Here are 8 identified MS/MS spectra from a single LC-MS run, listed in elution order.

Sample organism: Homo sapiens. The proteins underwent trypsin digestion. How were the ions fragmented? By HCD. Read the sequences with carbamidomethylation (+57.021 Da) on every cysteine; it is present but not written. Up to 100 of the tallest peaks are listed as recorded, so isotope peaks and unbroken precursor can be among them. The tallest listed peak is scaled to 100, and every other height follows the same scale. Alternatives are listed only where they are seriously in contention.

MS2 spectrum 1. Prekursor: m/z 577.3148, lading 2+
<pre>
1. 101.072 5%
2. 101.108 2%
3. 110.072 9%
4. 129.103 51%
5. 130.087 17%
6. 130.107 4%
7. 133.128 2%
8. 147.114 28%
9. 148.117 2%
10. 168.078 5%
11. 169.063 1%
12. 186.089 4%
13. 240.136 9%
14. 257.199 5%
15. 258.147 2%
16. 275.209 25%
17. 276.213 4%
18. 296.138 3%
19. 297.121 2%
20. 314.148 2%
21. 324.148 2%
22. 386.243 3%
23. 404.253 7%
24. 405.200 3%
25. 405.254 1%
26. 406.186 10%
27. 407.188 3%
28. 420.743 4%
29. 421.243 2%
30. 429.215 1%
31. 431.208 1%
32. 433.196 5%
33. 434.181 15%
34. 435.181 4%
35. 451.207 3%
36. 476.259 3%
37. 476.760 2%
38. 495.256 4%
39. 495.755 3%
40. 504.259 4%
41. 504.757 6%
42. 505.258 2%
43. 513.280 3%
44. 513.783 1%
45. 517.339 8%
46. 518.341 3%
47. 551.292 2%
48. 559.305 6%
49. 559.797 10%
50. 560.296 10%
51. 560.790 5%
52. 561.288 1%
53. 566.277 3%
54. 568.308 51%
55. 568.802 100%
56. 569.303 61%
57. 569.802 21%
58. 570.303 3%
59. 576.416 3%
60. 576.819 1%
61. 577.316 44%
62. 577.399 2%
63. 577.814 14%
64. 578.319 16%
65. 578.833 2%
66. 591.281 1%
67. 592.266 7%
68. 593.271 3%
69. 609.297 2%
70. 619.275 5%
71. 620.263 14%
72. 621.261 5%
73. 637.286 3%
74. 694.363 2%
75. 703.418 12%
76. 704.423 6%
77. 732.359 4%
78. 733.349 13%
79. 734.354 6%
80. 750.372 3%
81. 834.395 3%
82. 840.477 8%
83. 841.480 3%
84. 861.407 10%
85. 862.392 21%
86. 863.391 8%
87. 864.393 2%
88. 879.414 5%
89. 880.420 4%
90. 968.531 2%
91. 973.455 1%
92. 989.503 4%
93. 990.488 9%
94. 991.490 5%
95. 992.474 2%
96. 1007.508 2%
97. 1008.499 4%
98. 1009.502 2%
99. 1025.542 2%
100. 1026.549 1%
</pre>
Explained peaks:
147.114 → y1
275.209 → y2
404.253 → y3
517.339 → y4
703.418 → y5
840.477 → y6
420.743 → y6 2+
968.531 → y7
513.280 → y8 2+
186.089 → b2
314.148 → b3
451.207 → b4
637.286 → b5
750.372 → b6
879.414 → b7
1007.508 → b8
504.259 → b8 2+
129.103 → y1-H2O
130.087 → y1-NH3
257.199 → y2-H2O
386.243 → y3-H2O
476.259 → y7-NH3 2+
168.078 → b2-H2O
169.063 → b2-NH3
296.138 → b3-H2O
297.121 → b3-NH3
433.196 → b4-H2O
434.181 → b4-NH3
619.275 → b5-H2O
620.263 → b5-NH3
732.359 → b6-H2O
733.349 → b6-NH3
861.407 → b7-H2O
862.392 → b7-NH3
431.208 → b7-H2O 2+
989.503 → b8-H2O
990.488 → b8-NH3
495.256 → b8-H2O 2+
101.072 → a1
609.297 → a5
568.308 → p-H2O 2+
568.802 → p-NH3 2+
577.316 → p 2+
240.136 → int. EK-H2O
258.147 → int. EK
324.148 → int. HW
429.215 → int. WLE
566.277 → int. HWLE
101.108 → imm(K)
110.072 → imm(H)
130.107 → y1-H2O isotope
148.117 → y1 isotope
276.213 → y2 isotope
405.254 → y3 isotope
421.243 → y6 2+ isotope
435.181 → b4-NH3 isotope
476.760 → y7-NH3 2+ isotope
495.755 → b8-H2O 2+ isotope
513.783 → y8 2+ isotope
518.341 → y4 isotope
569.303 → p-NH3 2+ isotope
569.802 → p-NH3 2+ 2nd isotope
570.303 → p-NH3 2+ 3rd isotope
577.814 → p 2+ isotope
578.319 → p 2+ 2nd isotope
621.261 → b5-NH3 isotope
704.423 → y5 isotope
734.354 → b6-NH3 isotope
841.480 → y6 isotope
863.391 → b7-NH3 isotope
864.393 → b7-NH3 2nd isotope
880.420 → b7 isotope
991.490 → b8-NH3 isotope
Matches: {"QGQHWLEKK": "99%"}

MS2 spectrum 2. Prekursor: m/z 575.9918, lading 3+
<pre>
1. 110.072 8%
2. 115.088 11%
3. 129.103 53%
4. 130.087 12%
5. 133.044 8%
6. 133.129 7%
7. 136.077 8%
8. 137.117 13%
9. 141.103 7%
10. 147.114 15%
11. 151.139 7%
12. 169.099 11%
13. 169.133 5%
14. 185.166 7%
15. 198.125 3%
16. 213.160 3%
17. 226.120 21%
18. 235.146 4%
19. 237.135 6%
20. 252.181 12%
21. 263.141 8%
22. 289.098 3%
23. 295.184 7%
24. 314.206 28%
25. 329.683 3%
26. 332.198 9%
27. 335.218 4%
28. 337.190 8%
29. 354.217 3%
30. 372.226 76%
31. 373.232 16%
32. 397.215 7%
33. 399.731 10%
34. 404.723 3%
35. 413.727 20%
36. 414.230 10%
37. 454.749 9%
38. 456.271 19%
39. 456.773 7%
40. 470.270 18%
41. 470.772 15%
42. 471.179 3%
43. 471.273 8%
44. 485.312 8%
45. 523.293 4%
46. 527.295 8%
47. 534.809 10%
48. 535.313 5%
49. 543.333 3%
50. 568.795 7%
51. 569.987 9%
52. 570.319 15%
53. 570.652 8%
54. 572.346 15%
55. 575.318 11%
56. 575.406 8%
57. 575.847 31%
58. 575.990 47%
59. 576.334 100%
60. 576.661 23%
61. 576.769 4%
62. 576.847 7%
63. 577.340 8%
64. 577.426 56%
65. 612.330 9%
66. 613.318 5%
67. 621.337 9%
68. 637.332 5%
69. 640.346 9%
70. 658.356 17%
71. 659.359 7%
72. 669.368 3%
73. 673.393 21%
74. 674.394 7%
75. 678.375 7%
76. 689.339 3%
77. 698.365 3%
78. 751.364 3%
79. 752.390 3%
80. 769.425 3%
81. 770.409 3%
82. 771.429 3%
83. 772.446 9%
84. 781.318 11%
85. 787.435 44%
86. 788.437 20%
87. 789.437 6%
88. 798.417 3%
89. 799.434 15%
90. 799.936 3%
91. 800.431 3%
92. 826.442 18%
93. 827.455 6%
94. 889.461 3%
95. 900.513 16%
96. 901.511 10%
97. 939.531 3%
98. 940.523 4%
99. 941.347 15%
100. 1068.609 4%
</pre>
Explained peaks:
147.114 → y1
372.226 → y3
485.312 → y4
572.346 → y5
673.393 → y6
787.435 → y7
900.513 → y8
1068.609 → y10
534.809 → y10 2+
799.434 → y15 2+
543.333 → b5
658.356 → b6
329.683 → b6 2+
826.442 → b8
413.727 → b8 2+
939.531 → b9
470.270 → b9 2+
527.295 → b10 2+
621.337 → b12 2+
129.103 → y1-H2O
130.087 → y1-NH3
354.217 → y3-H2O
769.425 → y7-H2O
770.409 → y7-NH3
169.099 → b2-NH3
640.346 → b6-H2O
404.723 → b8-H2O 2+
612.330 → b12-H2O 2+
669.368 → b13-NH3 2+
569.987 → p-H2O 3+
570.319 → p-NH3 3+
575.990 → p 3+
198.125 → int. PQ-CO
226.120 → int. PQ
373.232 → y3 isotope
414.230 → b8 2+ isotope
470.772 → b9 2+ isotope
471.273 → b9 2+ 2nd isotope
535.313 → y10 2+ isotope
570.652 → p-NH3 3+ isotope
659.359 → b6 isotope
674.394 → y6 isotope
788.437 → y7 isotope
789.437 → y7 2nd isotope
799.936 → y15 2+ isotope
800.431 → y15 2+ 2nd isotope
901.511 → y8 isotope
Matches: {"KGQTKDPALNTSLPQK": "99%"}

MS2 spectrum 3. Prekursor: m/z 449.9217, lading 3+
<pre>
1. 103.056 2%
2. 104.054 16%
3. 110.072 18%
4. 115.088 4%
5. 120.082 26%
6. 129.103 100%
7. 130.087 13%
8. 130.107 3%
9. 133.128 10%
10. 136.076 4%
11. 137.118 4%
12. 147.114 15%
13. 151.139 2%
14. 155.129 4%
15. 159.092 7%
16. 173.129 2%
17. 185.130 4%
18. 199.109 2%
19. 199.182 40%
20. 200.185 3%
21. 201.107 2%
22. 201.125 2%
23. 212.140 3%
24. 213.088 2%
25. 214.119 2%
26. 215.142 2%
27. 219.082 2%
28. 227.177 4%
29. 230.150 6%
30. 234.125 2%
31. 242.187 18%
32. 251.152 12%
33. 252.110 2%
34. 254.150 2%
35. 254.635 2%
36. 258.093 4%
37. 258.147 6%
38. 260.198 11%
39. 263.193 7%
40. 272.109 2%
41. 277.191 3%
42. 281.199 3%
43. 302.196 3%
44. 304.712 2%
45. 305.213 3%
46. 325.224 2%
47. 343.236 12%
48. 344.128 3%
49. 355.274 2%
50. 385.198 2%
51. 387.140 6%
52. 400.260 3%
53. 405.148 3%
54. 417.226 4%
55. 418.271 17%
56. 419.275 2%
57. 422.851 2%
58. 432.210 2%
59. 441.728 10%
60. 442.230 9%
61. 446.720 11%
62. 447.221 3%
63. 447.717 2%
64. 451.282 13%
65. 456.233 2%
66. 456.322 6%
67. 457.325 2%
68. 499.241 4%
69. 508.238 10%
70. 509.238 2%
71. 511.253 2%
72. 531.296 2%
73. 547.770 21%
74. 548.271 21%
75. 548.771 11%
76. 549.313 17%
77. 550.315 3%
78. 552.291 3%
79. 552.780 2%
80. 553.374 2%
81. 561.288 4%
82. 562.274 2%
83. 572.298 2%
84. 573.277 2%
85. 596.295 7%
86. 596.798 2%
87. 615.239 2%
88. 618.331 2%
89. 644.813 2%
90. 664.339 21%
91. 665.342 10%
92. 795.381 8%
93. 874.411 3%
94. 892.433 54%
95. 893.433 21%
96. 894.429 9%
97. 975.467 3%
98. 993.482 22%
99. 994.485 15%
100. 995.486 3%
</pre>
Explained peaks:
147.114 → y1
260.198 → y2
418.271 → y4
549.313 → y5
664.339 → y6
795.381 → y7
892.433 → y8
446.720 → y8 2+
993.482 → y9
561.288 → y10 2+
227.177 → b2
355.274 → b3
456.322 → b4
553.374 → b5
277.191 → b5 2+
129.103 → y1-H2O
130.087 → y1-NH3
242.187 → y2-H2O
343.236 → y3-H2O
400.260 → y4-H2O
201.125 → y4-NH3 2+
531.296 → y5-H2O
975.467 → y9-H2O
552.291 → y10-H2O 2+
552.780 → y10-NH3 2+
199.182 → a2
199.109 → int. TP
212.140 → int. KT-H2O
215.142 → int. TI
230.150 → int. KT
344.128 → int. PMD
405.148 → int. DMGT
104.054 → imm(M)
130.107 → y1-H2O isotope
200.185 → a2 isotope
419.275 → y4 isotope
447.221 → y8 2+ isotope
457.325 → b4 isotope
550.315 → y5 isotope
665.342 → y6 isotope
893.433 → y8 isotope
894.429 → y8 2nd isotope
994.485 → y9 isotope
995.486 → y9 2nd isotope
Matches: {"IIKTPMDMGTIK": "99%"}

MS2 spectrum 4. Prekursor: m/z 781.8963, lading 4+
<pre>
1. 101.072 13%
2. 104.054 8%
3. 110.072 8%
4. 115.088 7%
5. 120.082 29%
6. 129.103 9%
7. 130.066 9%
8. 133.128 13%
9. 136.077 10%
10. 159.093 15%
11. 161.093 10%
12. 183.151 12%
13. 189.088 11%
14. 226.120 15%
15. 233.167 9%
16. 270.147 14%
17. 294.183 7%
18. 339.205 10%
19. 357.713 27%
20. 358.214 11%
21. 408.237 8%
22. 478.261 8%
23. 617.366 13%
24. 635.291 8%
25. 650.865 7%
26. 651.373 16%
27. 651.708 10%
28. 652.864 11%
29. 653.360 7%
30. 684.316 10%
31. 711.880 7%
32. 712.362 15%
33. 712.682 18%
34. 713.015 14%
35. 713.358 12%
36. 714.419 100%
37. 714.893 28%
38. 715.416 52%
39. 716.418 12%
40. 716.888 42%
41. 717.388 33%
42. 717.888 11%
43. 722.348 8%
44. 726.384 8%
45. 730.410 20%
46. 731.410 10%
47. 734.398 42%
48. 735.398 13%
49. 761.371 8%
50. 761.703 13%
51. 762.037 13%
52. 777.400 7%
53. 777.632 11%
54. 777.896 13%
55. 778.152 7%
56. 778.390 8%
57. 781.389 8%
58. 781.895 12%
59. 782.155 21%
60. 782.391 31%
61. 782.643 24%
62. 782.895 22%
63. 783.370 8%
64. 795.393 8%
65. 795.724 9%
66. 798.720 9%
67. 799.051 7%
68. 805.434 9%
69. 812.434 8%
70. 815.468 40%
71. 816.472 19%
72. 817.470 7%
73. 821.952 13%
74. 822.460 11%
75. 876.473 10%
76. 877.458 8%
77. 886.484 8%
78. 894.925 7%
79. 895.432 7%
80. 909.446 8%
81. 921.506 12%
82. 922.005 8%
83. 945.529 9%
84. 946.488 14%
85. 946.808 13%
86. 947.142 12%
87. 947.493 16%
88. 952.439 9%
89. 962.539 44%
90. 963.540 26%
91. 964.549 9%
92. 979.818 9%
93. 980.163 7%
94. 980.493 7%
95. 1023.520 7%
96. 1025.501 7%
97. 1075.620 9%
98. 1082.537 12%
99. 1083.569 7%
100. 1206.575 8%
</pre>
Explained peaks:
617.366 → y5
714.419 → y6
357.713 → y6 2+
815.468 → y7
408.237 → y7 2+
962.539 → y8
1075.620 → y9
877.458 → y15 2+
189.088 → b2
945.529 → b8
270.147 → b3-H2O
161.093 → a2
777.400 → p-H2O 4+
777.632 → p-NH3 4+
781.895 → p 4+
101.072 → imm(Q)
110.072 → imm(H)
120.082 → imm(F)
136.077 → imm(Y)
358.214 → y6 2+ isotope
816.472 → y7 isotope
817.470 → y7 2nd isotope
963.540 → y8 isotope
964.549 → y8 2nd isotope
Matches: {"TSVLQRPYHCEACGKDFLFTPTEVLR": "99%"}

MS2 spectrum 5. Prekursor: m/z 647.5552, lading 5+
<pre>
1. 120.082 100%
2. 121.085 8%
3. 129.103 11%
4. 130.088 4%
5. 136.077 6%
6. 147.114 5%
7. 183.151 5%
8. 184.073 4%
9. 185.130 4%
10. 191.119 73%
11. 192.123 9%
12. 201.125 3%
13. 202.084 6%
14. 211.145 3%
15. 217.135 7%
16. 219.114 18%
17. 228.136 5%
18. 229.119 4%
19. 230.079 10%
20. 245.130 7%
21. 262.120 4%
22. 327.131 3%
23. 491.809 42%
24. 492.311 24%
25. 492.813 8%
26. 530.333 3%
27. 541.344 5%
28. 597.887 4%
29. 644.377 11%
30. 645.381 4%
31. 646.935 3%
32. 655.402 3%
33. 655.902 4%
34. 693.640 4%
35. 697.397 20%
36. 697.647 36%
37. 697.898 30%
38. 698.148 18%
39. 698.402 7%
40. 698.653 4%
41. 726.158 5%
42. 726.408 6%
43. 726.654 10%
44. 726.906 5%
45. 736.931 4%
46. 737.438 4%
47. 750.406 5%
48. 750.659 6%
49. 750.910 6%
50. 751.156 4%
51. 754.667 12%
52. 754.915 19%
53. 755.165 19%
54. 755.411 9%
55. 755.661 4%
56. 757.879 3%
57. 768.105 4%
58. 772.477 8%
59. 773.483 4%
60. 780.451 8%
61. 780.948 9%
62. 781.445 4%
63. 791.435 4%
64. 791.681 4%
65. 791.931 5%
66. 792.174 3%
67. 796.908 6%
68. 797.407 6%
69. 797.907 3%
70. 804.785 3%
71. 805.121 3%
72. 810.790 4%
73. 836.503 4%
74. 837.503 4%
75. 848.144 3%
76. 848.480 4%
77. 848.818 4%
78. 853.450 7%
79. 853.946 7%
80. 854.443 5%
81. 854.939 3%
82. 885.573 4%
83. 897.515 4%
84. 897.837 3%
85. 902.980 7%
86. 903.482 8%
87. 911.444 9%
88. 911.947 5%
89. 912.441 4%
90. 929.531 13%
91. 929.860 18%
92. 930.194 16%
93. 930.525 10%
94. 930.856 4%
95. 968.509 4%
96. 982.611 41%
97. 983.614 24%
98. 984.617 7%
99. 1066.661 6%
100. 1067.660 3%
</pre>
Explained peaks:
147.114 → y1
530.333 → y6
644.377 → y7
772.477 → y8
982.611 → y10
491.809 → y10 2+
541.344 → y11 2+
597.887 → y12 2+
655.402 → y13 2+
736.931 → y14 2+
780.451 → y15 2+
848.144 → y23 3+
929.531 → y25 3+
219.114 → b2
129.103 → y1-H2O
130.088 → y1-NH3
191.119 → a2
183.151 → int. PL-CO
201.125 → int. LS
202.084 → int. ND-CO
211.145 → int. PL
217.135 → int. PF-CO
228.136 → int. NL
229.119 → int. DL
230.079 → int. ND
245.130 → int. PF
262.120 → int. FN
327.131 → int. NDP
120.082 → imm(F)
136.077 → imm(Y)
121.085 → imm(F) isotope
192.123 → a2 isotope
492.311 → y10 2+ isotope
492.813 → y10 2+ 2nd isotope
645.381 → y7 isotope
655.902 → y13 2+ isotope
737.438 → y14 2+ isotope
773.483 → y8 isotope
780.948 → y15 2+ isotope
781.445 → y15 2+ 2nd isotope
848.480 → y23 3+ isotope
848.818 → y23 3+ 2nd isotope
929.860 → y25 3+ isotope
930.194 → y25 3+ 2nd isotope
930.525 → y25 3+ 3rd isotope
983.614 → y10 isotope
984.617 → y10 2nd isotope
Matches: {"AFNDPFIQKEKENLSYDLVPLKNGGVGIK": "99%"}

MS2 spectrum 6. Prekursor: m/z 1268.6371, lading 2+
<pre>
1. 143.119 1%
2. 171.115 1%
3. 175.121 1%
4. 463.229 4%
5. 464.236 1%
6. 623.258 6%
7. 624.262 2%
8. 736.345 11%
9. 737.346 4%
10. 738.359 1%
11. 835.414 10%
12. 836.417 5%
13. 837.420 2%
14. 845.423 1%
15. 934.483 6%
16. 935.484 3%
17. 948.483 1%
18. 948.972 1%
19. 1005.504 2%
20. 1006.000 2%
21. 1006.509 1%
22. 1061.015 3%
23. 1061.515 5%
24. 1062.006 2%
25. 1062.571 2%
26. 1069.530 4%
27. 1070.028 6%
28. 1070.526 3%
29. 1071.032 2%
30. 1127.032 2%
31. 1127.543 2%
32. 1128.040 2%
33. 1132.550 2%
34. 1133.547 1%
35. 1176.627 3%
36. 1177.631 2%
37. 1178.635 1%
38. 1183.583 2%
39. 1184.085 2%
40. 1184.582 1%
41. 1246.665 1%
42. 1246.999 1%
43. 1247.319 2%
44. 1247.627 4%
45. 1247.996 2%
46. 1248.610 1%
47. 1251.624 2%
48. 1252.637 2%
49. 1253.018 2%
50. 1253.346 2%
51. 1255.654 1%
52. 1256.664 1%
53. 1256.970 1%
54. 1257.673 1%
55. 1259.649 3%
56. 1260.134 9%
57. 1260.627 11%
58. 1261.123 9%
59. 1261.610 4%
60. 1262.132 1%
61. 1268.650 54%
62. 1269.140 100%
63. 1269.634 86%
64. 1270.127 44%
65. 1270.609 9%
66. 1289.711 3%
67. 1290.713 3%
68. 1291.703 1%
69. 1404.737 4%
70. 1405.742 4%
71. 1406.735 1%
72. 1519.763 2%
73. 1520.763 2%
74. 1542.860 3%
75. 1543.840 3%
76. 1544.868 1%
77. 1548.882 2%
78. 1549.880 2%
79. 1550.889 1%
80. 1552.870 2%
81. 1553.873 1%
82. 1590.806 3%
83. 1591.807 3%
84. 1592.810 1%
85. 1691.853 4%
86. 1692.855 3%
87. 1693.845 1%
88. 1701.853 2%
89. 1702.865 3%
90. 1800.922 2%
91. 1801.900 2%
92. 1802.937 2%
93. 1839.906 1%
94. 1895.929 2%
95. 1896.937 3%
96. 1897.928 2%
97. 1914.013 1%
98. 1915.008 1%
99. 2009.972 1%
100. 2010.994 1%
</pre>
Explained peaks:
175.121 → y1
463.229 → y5
623.258 → y6
736.345 → y7
835.414 → y8
934.483 → y9
1062.571 → y10
1176.627 → y11
1289.711 → y12
1404.737 → y13
1519.763 → y14
1590.806 → y15
1691.853 → y16
1895.929 → y18
948.483 → y18 2+
2009.972 → y19
1005.504 → y19 2+
1069.530 → y20 2+
1127.032 → y21 2+
1183.583 → y22 2+
171.115 → b2
845.423 → b8
1132.550 → b11
1701.853 → b16
1800.922 → b17
1914.013 → b18
1061.015 → y20-NH3 2+
143.119 → a2
1259.649 → p-H2O 2+
1260.134 → p-NH3 2+
464.236 → y5 isotope
624.262 → y6 isotope
737.346 → y7 isotope
836.417 → y8 isotope
837.420 → y8 2nd isotope
935.484 → y9 isotope
1006.000 → y19 2+ isotope
1006.509 → y19 2+ 2nd isotope
1061.515 → y20-NH3 2+ isotope
1070.028 → y20 2+ isotope
1070.526 → y20 2+ 2nd isotope
1071.032 → y20 2+ 3rd isotope
1127.543 → y21 2+ isotope
1128.040 → y21 2+ 2nd isotope
1133.547 → b11 isotope
1177.631 → y11 isotope
1178.635 → y11 2nd isotope
1184.085 → y22 2+ isotope
1184.582 → y22 2+ 2nd isotope
1260.627 → p-NH3 2+ isotope
1261.123 → p-NH3 2+ 2nd isotope
1290.713 → y12 isotope
1405.742 → y13 isotope
1406.735 → y13 2nd isotope
1520.763 → y14 isotope
1591.807 → y15 isotope
1592.810 → y15 2nd isotope
1692.855 → y16 isotope
1693.845 → y16 2nd isotope
1702.865 → b16 isotope
1896.937 → y18 isotope
1897.928 → y18 2nd isotope
1915.008 → b18 isotope
Matches: {"GLLDQNGFTADDINKVVLCGGSSR": "99%"}

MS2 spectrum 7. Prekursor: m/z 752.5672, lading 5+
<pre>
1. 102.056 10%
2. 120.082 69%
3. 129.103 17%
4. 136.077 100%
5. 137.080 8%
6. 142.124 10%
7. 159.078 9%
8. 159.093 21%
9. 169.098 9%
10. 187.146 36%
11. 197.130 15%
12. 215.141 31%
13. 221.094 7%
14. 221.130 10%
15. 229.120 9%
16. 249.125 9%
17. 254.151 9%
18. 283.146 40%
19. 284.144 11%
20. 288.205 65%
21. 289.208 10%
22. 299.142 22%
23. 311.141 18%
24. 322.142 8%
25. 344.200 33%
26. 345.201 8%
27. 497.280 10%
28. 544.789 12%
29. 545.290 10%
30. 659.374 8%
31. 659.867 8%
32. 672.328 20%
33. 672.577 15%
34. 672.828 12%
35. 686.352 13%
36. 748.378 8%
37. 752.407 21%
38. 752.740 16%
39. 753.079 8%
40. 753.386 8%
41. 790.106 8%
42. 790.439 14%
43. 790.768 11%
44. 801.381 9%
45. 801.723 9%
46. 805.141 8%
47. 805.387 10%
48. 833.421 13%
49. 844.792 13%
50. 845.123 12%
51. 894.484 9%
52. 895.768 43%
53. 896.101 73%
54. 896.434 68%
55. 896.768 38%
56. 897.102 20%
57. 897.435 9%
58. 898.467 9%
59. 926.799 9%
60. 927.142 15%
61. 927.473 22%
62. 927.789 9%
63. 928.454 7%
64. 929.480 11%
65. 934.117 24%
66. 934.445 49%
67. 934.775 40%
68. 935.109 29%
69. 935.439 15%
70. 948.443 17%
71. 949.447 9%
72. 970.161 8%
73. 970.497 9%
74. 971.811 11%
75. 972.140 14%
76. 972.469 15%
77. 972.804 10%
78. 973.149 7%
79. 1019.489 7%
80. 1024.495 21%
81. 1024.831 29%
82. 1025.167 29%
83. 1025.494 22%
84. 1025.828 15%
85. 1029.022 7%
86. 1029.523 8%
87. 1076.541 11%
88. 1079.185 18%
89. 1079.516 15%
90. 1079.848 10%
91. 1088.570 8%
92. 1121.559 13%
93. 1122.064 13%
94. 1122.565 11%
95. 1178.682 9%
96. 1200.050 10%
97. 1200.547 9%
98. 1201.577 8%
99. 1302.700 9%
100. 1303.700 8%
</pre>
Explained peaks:
288.205 → y2
686.352 → y6
833.421 → y7
948.443 → y8
1076.541 → y9
659.374 → y11 2+
1121.559 → y18 2+
1201.577 → y19 2+
801.381 → y19 3+
895.768 → y21 3+
934.117 → y22 3+
971.811 → y23 3+
1024.495 → y25 3+
215.141 → b2
197.130 → b2-H2O
344.200 → b3-H2O
187.146 → a2
159.078 → int. GT
221.094 → int. YG
221.130 → int. TF-CO
229.120 → int. ID
249.125 → int. TF
283.146 → int. FY-CO
311.141 → int. FY
322.142 → int. YGT
102.056 → imm(E)
120.082 → imm(F)
136.077 → imm(Y)
159.093 → imm(W)
137.080 → imm(Y) isotope
289.208 → y2 isotope
345.201 → b3-H2O isotope
896.101 → y21 3+ isotope
896.434 → y21 3+ 2nd isotope
896.768 → y21 3+ 3rd isotope
934.445 → y22 3+ isotope
934.775 → y22 3+ 2nd isotope
935.109 → y22 3+ 3rd isotope
949.447 → y8 isotope
972.140 → y23 3+ isotope
972.469 → y23 3+ 2nd isotope
972.804 → y23 3+ 3rd isotope
1024.831 → y25 3+ isotope
1025.167 → y25 3+ 2nd isotope
1025.494 → y25 3+ 3rd isotope
1122.064 → y18 2+ isotope
1122.565 → y18 2+ 2nd isotope
Matches: {"LTFYYGTIDPWCPKEYYEDIKKDFPEGDIR": "99%"}

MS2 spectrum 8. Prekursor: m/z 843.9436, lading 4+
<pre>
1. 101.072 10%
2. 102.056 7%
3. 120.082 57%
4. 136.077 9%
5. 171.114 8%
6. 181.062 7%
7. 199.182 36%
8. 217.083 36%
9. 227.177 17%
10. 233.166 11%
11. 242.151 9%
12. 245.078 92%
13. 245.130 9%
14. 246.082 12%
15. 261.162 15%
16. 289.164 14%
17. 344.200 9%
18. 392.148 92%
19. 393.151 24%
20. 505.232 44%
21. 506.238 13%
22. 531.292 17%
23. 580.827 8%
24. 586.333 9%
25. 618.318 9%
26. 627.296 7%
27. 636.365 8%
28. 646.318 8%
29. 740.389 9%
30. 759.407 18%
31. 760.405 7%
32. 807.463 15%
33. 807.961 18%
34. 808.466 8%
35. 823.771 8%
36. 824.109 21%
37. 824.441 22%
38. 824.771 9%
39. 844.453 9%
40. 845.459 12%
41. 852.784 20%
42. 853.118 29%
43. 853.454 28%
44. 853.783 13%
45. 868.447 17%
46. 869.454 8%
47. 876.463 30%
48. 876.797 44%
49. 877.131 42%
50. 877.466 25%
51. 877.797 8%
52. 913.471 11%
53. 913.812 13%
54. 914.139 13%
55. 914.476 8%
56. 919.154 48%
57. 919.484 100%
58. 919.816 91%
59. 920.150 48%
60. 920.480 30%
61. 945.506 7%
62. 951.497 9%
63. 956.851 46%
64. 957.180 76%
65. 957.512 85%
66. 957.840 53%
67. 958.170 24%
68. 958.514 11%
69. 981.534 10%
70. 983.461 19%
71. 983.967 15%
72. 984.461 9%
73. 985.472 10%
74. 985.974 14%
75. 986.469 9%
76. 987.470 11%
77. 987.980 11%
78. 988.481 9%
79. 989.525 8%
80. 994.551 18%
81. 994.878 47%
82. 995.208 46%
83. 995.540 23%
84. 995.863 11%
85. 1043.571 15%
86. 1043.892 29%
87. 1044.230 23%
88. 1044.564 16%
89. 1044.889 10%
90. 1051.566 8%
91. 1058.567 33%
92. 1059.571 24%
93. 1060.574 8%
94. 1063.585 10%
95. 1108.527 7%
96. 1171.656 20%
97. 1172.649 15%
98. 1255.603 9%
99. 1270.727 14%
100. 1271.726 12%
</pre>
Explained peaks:
289.164 → y2
531.292 → y4
646.318 → y5
759.407 → y6
1058.567 → y9
1171.656 → y10
586.333 → y10 2+
1270.727 → y11
807.463 → y14 2+
823.771 → y21 3+
852.784 → y22 3+
876.463 → y23 3+
919.154 → y24 3+
956.851 → y25 3+
994.551 → y26 3+
1043.571 → y27 3+
245.078 → b2
392.148 → b3
505.232 → b4
618.318 → b5
1255.603 → b11-NH3
217.083 → a2
171.114 → int. LG
199.182 → int. LI-CO
227.177 → int. LI
233.166 → int. FL-CO
242.151 → int. IQ
245.130 → int. FP
261.162 → int. FL
344.200 → int. PFV
101.072 → imm(Q)
102.056 → imm(E)
120.082 → imm(F)
246.082 → b2 isotope
393.151 → b3 isotope
506.238 → b4 isotope
760.405 → y6 isotope
807.961 → y14 2+ isotope
808.466 → y14 2+ 2nd isotope
824.109 → y21 3+ isotope
824.441 → y21 3+ 2nd isotope
824.771 → y21 3+ 3rd isotope
853.118 → y22 3+ isotope
853.454 → y22 3+ 2nd isotope
853.783 → y22 3+ 3rd isotope
876.797 → y23 3+ isotope
877.131 → y23 3+ 2nd isotope
877.466 → y23 3+ 3rd isotope
919.484 → y24 3+ isotope
919.816 → y24 3+ 2nd isotope
920.150 → y24 3+ 3rd isotope
957.180 → y25 3+ isotope
957.512 → y25 3+ 2nd isotope
957.840 → y25 3+ 3rd isotope
994.878 → y26 3+ isotope
995.208 → y26 3+ 2nd isotope
995.540 → y26 3+ 3rd isotope
1059.571 → y9 isotope
1060.574 → y9 2nd isotope
1172.649 → y10 isotope
1271.726 → y11 isotope
Matches: {"DEFLIQASPRDPENFPFVVLGNKIDLENR": "99%"}